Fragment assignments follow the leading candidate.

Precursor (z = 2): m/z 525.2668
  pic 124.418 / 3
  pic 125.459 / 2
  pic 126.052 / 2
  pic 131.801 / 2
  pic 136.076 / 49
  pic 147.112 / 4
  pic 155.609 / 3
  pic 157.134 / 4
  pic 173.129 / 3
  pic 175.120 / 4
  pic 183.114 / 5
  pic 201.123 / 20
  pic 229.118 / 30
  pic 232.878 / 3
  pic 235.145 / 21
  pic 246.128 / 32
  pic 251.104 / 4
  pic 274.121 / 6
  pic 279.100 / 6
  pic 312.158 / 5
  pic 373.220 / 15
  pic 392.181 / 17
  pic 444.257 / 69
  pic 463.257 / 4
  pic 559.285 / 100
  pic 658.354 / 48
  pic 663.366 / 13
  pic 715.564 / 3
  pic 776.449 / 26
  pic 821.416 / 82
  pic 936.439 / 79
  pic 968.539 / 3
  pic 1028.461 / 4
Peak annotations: 559.285 [y5], 821.416 [y7], 936.439 [y8], 444.257 [y4], 136.076 [imm(Y)], 658.354 [y6], 229.118 [b2], 201.123 [a2], 392.181 [b3], 373.220 [y3], 279.100 [DY internal], 251.104 [DY-CO internal], 175.120 [y1]
Leading candidate: IDYVDAPTR
How sure: 0.99
Other possibilities: nothing close
Elemental formula: C46H72N12O16; Theoretical neutral mass: 1048.5189 Da; Precursor error: +0.1 ppm; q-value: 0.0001; Observed mass: 1048.519 Da; Residues the ladder does not order: P7-T8

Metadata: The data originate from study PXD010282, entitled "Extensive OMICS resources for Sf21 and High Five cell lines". The study covers Spodoptera frugiperda and Trichoplusia ni. Recorded for this sample: strain: High Five; material: cells; extract: tryptic peptides, high pH reversed-phase prefractionated; method: MaxQuant Andromeda peak list, HCD FTMS. Protease used: trypsin. Charge deconvolution was applied to those fragments whose charge was readable.